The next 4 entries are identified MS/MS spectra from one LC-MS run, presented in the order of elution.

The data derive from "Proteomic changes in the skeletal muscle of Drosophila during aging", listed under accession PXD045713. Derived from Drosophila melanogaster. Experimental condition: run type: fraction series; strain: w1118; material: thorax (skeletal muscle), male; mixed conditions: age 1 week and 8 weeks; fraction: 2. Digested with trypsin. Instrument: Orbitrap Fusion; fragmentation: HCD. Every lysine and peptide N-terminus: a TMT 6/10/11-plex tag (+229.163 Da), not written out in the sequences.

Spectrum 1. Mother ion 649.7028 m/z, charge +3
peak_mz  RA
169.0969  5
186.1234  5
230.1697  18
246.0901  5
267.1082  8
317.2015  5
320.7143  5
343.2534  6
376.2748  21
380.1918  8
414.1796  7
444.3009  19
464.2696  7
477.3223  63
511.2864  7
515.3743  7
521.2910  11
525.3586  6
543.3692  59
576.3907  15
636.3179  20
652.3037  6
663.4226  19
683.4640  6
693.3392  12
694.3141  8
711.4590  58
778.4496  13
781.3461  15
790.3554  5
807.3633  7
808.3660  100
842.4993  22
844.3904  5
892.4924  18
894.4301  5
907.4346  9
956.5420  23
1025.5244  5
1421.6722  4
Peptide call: LTVPAMNVNDSVTK
Match probability: 0.99
Modifications: only the fixed ones | Monoisotopic mass: 1946.0912 Da | Cleavages seen: 12 of 13 | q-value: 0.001 | Organism: Drosophila melanogaster
Interpreted peaks: int. PA at 169.0969; tag ion at 230.1697; int. MN at 246.0901; b1 at 343.2534; y1 at 376.2748; int. PAMN at 414.1796; b2 at 444.3009; y2 at 477.3223; a3 at 515.3743; b3-18 at 525.3586; b3 at 543.3692; y3 at 576.3907; y4 at 663.4226; a5 at 683.4640; b5 at 711.4590; y5 at 778.4496; b6 at 842.4993; y6 at 892.4924; b7 at 956.5420

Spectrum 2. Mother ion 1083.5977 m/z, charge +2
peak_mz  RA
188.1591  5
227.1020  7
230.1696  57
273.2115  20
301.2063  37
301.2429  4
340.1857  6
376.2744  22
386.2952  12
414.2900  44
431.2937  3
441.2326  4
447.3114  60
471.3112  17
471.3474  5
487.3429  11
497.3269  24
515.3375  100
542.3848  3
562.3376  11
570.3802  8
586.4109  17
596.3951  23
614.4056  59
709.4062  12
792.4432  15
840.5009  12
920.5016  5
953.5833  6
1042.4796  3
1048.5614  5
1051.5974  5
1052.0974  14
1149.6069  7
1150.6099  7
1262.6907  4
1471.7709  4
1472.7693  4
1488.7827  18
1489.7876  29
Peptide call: ALTVPELTQQM[Oxidation]FDAK
Match probability: 0.99
Modifications: oxidation on M11 | Monoisotopic mass: 2165.1808 Da | Cleavages seen: 10 of 14 | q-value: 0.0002
Interpreted peaks: int. PE at 227.1020; tag ion at 230.1696; a1 at 273.2115; b1 at 301.2063; int. PEL at 340.1857; y1 at 376.2744; a2 at 386.2952; b2 at 414.2900; int. PELT at 441.2326; y2 at 447.3114; a3 at 487.3429; b3-18 at 497.3269; b3 at 515.3375; y3 at 562.3376; a4 at 586.4109; b4-18 at 596.3951; b4 at 614.4056; y4 at 709.4062; y5-64 at 792.4432; b6 at 840.5009; y6-64 at 920.5016; b7 at 953.5833; y7-64 at 1048.5614; parent-64^2+ at 1051.5974; y8-64 at 1149.6069; y8-64 iso1 at 1150.6099; y9-64 at 1262.6907; y11-64 at 1488.7827; y11-64 iso1 at 1489.7876

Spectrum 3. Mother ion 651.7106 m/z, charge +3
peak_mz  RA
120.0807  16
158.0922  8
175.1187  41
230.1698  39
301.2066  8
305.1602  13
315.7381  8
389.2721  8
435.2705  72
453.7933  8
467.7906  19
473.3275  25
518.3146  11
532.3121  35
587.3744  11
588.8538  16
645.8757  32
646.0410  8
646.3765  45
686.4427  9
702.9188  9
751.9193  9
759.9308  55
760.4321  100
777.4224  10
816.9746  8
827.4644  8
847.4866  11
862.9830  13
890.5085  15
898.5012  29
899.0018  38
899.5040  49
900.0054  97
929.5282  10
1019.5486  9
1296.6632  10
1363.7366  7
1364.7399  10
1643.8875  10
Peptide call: AKFEELNLDLFR
Match probability: 0.99
Modifications: only the fixed ones | Monoisotopic mass: 1952.1137 Da | Cleavages seen: 7 of 11 | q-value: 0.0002 | Organism: Drosophila melanogaster
Interpreted peaks: F immonium at 120.0807; y1-17 at 158.0922; y1 at 175.1187; tag ion at 230.1698; b1 at 301.2066; y2-17 at 305.1602; y3 at 435.2705; b4^2+ at 467.7906; b5^2+ at 532.3121; b6^2+ at 588.8538; b7^2+ at 645.8757; parent-17^3+ at 646.0410; b7^2+ iso1 at 646.3765; b9^2+ at 759.9308; b9^2+ iso1 at 760.4321; y6 at 777.4224; y7 at 890.5085; y8 at 1019.5486

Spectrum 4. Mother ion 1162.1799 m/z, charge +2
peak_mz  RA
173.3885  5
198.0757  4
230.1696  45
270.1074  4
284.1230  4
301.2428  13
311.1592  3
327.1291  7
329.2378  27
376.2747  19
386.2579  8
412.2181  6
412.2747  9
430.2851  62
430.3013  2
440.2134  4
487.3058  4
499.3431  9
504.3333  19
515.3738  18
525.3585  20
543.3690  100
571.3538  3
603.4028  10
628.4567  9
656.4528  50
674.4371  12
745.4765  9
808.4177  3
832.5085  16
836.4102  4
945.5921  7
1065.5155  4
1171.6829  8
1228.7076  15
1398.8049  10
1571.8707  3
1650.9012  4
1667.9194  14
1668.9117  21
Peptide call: VTLIPGDGIGPEISAAVQK
Match probability: 0.99
Modifications: only the fixed ones | Monoisotopic mass: 2322.3564 Da | Cleavages seen: 14 of 18 | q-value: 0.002 | Organism: Drosophila melanogaster
Interpreted peaks: tag ion at 230.1696; int. PGD at 270.1074; int. GPE at 284.1230; a1 at 301.2428; int. PGDG at 327.1291; b1 at 329.2378; y1 at 376.2747; b2-18 at 412.2747; b2 at 430.2851; int. PGDGI at 440.2134; y2-17 at 487.3058; y2 at 504.3333; a3 at 515.3738; b3-18 at 525.3585; b3 at 543.3690; y3 at 603.4028; a4 at 628.4567; b4 at 656.4528; y4 at 674.4371; y5 at 745.4765; y6 at 832.5085; y7 at 945.5921; y9 at 1171.6829; y10 at 1228.7076; y12 at 1398.8049; y15-17 at 1650.9012; y15 at 1667.9194; y15 iso1 at 1668.9117